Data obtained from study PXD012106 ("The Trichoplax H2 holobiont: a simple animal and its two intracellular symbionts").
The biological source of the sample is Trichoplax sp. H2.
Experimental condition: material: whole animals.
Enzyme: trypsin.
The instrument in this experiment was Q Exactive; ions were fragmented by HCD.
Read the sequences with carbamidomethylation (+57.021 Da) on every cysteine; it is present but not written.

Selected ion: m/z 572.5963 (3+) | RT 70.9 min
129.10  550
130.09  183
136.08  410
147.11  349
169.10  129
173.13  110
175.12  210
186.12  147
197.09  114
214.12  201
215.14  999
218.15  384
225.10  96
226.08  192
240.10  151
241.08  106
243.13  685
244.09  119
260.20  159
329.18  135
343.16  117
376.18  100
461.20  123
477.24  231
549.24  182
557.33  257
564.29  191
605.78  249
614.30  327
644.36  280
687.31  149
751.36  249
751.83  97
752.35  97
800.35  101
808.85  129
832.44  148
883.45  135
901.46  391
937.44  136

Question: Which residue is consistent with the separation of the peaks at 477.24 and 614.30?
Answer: Observed 137.06, residue mass 137.06, matched to histidine (H).

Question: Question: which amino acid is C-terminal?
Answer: R, arginine.

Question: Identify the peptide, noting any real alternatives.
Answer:
1. VNEYLCWHHSNTR	0.99

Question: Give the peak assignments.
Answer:
175.12,y1 +R
477.24,y4 +SNT
614.30,y5 +H
751.36,y6 +H
376.18,y6 2+
937.44,y7 +W
549.24,y8 2+ +C
605.78,y9 2+ +L
687.31,y10 2+ +Y
751.83,y11 2+ +E
808.85,y12 2+ +N
214.12,b2 +VN
343.16,b3 +E
800.35,y12-NH3 2+
197.09,b2-NH3
186.12,a2
461.20,int. WHH
136.08,imm. Y